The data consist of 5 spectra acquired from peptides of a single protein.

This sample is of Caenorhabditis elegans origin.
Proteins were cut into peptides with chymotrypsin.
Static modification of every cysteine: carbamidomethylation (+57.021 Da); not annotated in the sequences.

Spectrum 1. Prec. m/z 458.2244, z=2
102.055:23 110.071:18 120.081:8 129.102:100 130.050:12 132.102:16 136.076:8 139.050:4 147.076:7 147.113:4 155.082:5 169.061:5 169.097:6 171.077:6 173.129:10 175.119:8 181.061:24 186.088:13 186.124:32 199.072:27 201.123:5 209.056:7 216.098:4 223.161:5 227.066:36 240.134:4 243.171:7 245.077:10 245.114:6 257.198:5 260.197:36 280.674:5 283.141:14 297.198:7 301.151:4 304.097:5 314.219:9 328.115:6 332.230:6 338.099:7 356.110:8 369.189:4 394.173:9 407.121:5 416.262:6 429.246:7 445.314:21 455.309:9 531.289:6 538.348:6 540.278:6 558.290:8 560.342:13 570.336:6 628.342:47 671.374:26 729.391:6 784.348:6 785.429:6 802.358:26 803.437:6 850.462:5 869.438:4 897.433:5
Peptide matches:
* (-17.03)-QDEDGKKL	very strong, 99%
Peak annotations: 102.055 imm E, 132.102 y1, 199.072 a2, 209.056 b2-H2O, 223.161 y4^2+, 227.066 b2, 243.171 y2-NH3, 260.197 y2, 280.674 y5^2+, 301.151 internal-DGK, 314.219 internal-GKK, 328.115 a3, 338.099 b3-H2O, 356.110 b3, 429.246 internal-DGKK, 445.314 y4, 560.342 y5, 671.374 y6-H2O, 784.348 b7

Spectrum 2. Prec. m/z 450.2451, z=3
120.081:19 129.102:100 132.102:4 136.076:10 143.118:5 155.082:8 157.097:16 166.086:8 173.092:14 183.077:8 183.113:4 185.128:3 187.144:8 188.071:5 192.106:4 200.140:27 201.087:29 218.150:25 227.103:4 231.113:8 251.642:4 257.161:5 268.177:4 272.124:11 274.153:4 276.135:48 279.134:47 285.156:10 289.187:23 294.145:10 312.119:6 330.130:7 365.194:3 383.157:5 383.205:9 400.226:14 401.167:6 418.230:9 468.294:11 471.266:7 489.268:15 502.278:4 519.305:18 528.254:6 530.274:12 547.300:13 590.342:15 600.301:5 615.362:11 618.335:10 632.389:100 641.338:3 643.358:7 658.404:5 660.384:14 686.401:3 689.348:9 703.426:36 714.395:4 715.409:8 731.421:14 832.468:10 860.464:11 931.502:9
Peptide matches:
* KRDFLAEAEAKA	very strong, 99%
Peak annotations: 120.081 imm F, 192.106 b3-NH3^2+, 200.140 y2-H2O, 218.150 y2, 268.177 b2-NH3, 272.124 internal-AEA, 274.153 b4^2+, 289.187 y3, 312.119 internal-EAE-H2O, 330.130 internal-EAE, 383.205 b3-NH3, 400.226 b3, 401.167 internal-AEAE, 418.230 y4, 489.268 y5, 519.305 a4, 530.274 b4-NH3, 547.300 b4, 600.301 y6-H2O, 632.389 a5, 643.358 b5-NH3, 660.384 b5, 689.348 y7, 703.426 a6, 714.395 b6-NH3, 731.421 b6, 832.468 a7, 860.464 b7, 931.502 b8

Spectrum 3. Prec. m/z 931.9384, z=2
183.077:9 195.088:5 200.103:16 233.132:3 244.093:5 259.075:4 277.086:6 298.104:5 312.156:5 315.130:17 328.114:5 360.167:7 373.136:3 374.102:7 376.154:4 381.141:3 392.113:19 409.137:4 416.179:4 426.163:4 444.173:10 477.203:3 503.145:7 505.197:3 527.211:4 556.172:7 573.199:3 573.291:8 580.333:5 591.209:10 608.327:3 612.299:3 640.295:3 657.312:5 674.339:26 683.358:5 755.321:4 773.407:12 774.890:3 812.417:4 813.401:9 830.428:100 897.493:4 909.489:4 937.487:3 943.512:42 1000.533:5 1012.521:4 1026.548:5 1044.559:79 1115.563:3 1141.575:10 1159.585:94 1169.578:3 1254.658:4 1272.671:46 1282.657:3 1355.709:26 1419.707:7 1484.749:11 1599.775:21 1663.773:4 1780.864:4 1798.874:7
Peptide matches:
* AQDEM(+15.99)IDTIGVTRGHGF	very strong, 99%
Peak annotations: 183.077 b2-NH3, 195.088 internal-GH, 200.103 b2, 244.093 internal-QD, 259.075 internal-EM(+15.99)-H2O, 277.086 internal-EM(+15.99), 298.104 b3-NH3, 315.130 b3, 360.167 y3, 373.136 internal-QDE, 374.102 internal-DEM(+15.99)-H2O, 376.154 internal-M(+15.99)ID, 392.113 internal-DEM(+15.99), 416.179 a4, 426.163 b4-H2O, 444.173 b4, 477.203 internal-M(+15.99)IDT, 505.197 internal-DEM(+15.99)I, 527.211 b5-CH4SO, 573.199 b5-H2O, 573.291 y5, 591.209 b5, 640.295 b6-CH4SO, 657.312 y6-NH3, 674.339 y6, 755.321 b7-CH4SO, 773.407 y7, 812.417 y8-H2O, 813.401 y8-NH3, 830.428 y8, 943.512 y9, 1026.548 y10-H2O, 1044.559 y10, 1141.575 y11-H2O, 1159.585 y11, 1254.658 y12-H2O, 1272.671 y12, 1355.709 y13-CH4SO, 1419.707 y13, 1484.749 y14-CH4SO, 1599.775 y15-CH4SO, 1663.773 y15

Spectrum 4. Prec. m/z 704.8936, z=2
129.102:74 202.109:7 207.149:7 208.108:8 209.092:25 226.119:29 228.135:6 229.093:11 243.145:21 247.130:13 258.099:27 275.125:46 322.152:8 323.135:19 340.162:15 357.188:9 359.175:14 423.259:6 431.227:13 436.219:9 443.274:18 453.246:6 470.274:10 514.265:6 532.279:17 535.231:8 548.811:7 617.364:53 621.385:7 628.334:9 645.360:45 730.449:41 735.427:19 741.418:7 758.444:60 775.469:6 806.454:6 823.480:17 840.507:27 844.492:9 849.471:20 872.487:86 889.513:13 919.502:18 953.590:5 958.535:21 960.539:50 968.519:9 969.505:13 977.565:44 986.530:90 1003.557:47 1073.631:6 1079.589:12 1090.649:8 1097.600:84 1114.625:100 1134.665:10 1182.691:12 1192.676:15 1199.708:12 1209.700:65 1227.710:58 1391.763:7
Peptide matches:
* HHRTIINNKIY	very strong, 99%
Peak annotations: 228.135 internal-IN, 229.093 internal-NN, 243.145 internal-NK, 247.130 a2, 275.125 b2, 357.188 internal-NNK, 423.259 y3, 431.227 b3, 470.274 internal-INNK, 514.265 b4-H2O, 532.279 b4, 548.811 b9-H2O^2+, 617.364 a5, 628.334 b5-NH3, 645.360 b5, 730.449 a6, 741.418 b6-NH3, 758.444 b6, 844.492 a7, 872.487 b7, 958.535 a8, 968.519 b8-H2O, 969.505 b8-NH3, 986.530 b8, 1097.600 b9-NH3, 1114.625 b9, 1134.665 y9, 1199.708 a10, 1209.700 b10-H2O, 1227.710 b10

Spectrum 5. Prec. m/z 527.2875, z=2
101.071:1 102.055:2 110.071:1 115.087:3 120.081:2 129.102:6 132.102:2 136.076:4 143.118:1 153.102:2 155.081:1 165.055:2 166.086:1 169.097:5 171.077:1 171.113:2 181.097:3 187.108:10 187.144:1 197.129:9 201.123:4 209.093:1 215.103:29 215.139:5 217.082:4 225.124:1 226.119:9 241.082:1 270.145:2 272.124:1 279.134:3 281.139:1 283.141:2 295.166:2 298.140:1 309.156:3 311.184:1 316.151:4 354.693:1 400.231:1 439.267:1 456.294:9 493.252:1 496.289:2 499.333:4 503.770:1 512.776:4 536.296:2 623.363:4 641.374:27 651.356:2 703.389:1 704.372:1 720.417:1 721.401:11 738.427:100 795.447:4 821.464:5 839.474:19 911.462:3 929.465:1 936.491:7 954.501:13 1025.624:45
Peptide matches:
* VDTPQGPRAL	very strong, 99%
Peak annotations: 101.071 imm Q, 132.102 y1, 155.081 internal-GP, 187.108 a2, 215.103 b2, 217.082 internal-DT, 226.119 internal-PQ, 283.141 internal-PQG, 298.140 b3-H2O, 311.184 internal-GPR, 316.151 b3, 439.267 y4-NH3, 456.294 y4, 496.289 y5-NH3, 536.296 internal-PQGPR, 641.374 y6, 721.401 y7-NH3, 738.427 y7, 821.464 y8-H2O, 839.474 y8, 936.491 y9-H2O, 954.501 y9

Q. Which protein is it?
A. Large ribosomal subunit protein uL3 (rpl-3, P50880).

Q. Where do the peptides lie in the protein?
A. VDTPQGPRAL (93-102), QDEDGKKL (138-145), AQDEMIDTIGVTRGHGF (212-228), HHRTIINNKIY (275-285), KRDFLAEAEAKA (390-401).

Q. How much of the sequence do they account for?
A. 58/401 residues (14%).